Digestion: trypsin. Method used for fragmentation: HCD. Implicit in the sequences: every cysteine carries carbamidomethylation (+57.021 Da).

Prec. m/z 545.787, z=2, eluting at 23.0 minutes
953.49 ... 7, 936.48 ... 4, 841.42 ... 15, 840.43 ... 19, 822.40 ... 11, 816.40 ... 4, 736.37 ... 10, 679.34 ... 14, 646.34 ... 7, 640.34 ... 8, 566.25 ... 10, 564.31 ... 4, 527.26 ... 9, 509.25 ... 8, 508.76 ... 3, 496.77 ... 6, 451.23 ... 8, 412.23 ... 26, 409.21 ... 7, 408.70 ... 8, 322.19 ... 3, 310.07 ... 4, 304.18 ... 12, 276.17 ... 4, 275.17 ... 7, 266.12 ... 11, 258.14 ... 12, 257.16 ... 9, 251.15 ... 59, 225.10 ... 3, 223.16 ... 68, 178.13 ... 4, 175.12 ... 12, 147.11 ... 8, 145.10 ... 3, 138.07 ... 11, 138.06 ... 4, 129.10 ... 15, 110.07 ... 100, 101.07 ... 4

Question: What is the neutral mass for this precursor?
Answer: 1089.559 Da. Working: subtract the proton mass 1.00728 from the m/z, then multiply by 2.

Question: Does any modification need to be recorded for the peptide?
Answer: Yes. The peptide carries the following: deamidation on N6.

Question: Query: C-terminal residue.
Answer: K, that is, lysine.

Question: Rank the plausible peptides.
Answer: HLAELN[Deamidated]HQK
ID confidence: 0.99
Other possibilities: none

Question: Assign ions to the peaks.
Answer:
  101.07 imm Q
  110.07 imm H
  129.10 y1-H2O
  147.11 y1
  223.16 a2
  251.15 b2
  257.16 y2-H2O
  258.14 y2-NH3
  266.12 int HQ
  275.17 y2
  304.18 b3-H2O
  322.19 b3
  408.70 b7 2+
  412.23 y3
  451.23 b4
  527.26 y4
  564.31 b5
  640.34 y5
  679.34 b6
  816.40 b7
  822.40 y7-H2O
  840.43 y7
  936.48 y8-NH3
  953.49 y8